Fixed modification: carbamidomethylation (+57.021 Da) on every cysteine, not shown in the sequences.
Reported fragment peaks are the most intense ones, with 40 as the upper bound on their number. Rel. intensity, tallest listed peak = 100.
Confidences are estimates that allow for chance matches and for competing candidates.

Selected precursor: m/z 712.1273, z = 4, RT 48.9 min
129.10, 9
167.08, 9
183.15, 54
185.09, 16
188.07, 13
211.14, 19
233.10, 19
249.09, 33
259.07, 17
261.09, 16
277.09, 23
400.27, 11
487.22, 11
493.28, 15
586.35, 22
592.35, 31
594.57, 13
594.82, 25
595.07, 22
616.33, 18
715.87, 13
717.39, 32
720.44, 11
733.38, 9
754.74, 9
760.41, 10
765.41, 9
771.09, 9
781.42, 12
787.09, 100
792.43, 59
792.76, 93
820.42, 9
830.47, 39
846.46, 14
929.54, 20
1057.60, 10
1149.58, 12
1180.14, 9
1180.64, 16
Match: M[+15.9949]EPIPPNALVKPNANDAQVLMWRPK
Conf.: 0.90
PTMs: oxidation on M1
Mass error: +0.8 ppm
Explained peaks: y1-18 at 129.10, int PI-28 at 183.15, int PI at 211.14, a2 at 249.09, b2-18 at 259.07, b2 at 277.09, y3 at 400.27, b4 at 487.22, int PPNAL at 493.28, y4 at 586.35, int PPNALV at 592.35, b11-18^2 at 594.82, y5 at 717.39, y20^3 at 754.74, y21^3 at 787.09, y14^2 at 820.42, y6 at 830.47, y7 at 929.54, y8 at 1057.60, y21^2 at 1180.14, y21^2+i at 1180.64

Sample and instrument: The analysed material came from Homo sapiens. Proteins were proteolysed with trypsin. Fragmentation type: HCD.